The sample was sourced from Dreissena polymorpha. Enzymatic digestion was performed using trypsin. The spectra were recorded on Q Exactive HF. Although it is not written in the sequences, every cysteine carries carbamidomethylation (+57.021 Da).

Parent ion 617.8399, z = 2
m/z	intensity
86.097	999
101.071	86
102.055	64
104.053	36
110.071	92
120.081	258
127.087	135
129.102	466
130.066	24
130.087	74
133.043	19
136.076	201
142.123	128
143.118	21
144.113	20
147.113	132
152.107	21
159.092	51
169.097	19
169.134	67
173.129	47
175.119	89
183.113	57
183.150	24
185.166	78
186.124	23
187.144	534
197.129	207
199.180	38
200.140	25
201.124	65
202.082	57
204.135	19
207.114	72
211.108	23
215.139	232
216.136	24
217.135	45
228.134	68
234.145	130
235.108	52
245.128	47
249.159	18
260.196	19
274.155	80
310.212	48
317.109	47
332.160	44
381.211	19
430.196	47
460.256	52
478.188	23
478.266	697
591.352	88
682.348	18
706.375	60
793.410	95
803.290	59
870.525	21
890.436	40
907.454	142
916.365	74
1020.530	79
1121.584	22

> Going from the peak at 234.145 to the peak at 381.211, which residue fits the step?
Subtraction gives 147.066, which matches the residue mass of phenylalanine (F) (147.068).

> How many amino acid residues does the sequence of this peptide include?
A total of 11 residues.

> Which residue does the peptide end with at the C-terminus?
That is lysine (K).

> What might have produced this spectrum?
ITLNSDIPFSK
Assignment confidence: 99%

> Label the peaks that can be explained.
* 147.113 = y1
* 234.145 = y2
* 381.211 = y3
* 478.266 = y4
* 591.352 = y5
* 706.375 = y6
* 793.410 = y7
* 907.454 = y8
* 1020.530 = y9
* 1121.584 = y10
* 215.139 = b2
* 129.102 = y1-H2O
* 130.087 = y1-NH3
* 216.136 = y2-H2O
* 460.256 = y4-H2O
* 197.129 = b2-H2O
* 310.212 = b3-H2O
* 187.144 = a2
* 200.140 = int(LN-CO)
* 202.082 = int(NS)
* 207.114 = int(FS-CO)
* 217.135 = int(PF-CO)
* 228.134 = int(LN)
* 235.108 = int(FS)
* 245.128 = int(PF)
* 317.109 = int(NSD)
* 332.160 = int(PFS)
* 430.196 = int(LNSD)
* 86.097 = immonium L/I
* 120.081 = immonium F

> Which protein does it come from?
Large ribosomal subunit protein eL22 (DPMN_129218, A0A9D4K0B8), residues 76 to 86.

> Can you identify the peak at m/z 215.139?
That's b2 at m/z 215.139, in other words the first 2 residues (IT), charge 1+.

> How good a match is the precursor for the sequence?
theoretical_mz=617.8375; error=+3.8 ppm.

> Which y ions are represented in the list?
y1, y2, y3, y4, y5, y6, y7, y8, y9 and y10.